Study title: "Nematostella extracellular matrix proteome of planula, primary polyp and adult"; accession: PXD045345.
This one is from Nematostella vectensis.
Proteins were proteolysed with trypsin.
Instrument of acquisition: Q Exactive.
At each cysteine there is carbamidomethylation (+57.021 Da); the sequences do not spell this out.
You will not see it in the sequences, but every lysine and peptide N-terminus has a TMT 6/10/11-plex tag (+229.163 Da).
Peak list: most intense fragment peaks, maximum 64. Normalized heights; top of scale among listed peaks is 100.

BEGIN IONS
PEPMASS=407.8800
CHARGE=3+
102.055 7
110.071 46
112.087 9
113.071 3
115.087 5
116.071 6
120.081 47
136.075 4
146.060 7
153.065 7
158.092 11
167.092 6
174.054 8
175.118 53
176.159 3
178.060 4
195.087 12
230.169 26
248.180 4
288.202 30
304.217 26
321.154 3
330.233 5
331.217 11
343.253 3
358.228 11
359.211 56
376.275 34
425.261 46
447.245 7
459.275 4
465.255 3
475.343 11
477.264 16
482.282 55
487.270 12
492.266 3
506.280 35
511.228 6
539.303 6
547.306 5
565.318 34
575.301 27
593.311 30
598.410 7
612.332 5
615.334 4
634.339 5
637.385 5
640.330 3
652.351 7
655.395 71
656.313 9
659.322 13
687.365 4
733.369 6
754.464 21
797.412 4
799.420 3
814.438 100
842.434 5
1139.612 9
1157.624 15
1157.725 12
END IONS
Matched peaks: 102.06 immonium E; 110.07 immonium H; 112.09 immonium R-NH3; 120.08 immonium F; 158.09 y1-NH3; 167.09 int(GH-CO); 175.12 y1; 195.09 int(GH); 230.17 tag ion; 288.20 y2; 331.22 a1; 359.21 b1; 425.26 y3; 465.26 y4-NH3; 482.28 y4; 506.28 b2; 565.32 a3; 575.30 b3-H2O; 593.31 b3; 652.35 y6-CH4SO; 733.37 b5-CH4SO; 799.42 y7-CH4SO
Ranking:
- EFSM[Oxidation]GHLR | almost certain, 99%
Mods: oxidation on M4
Formula: C50[13C]4H85N14[15N]O15S
Theoretical neutral mass: 1220.6175 Da
Precursor error: +0.6 ppm
Share of listed intensity explained: 53%
Bonds covered: 7 of 7
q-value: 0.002
From protein: Peptidase S1 domain-containing protein (NEMVEDRAFT_v1g199428, A7RMT5)
Taxon: Nematostella vectensis
Neutral mass: 1220.618 Da
Order not fixed by the main ion series: none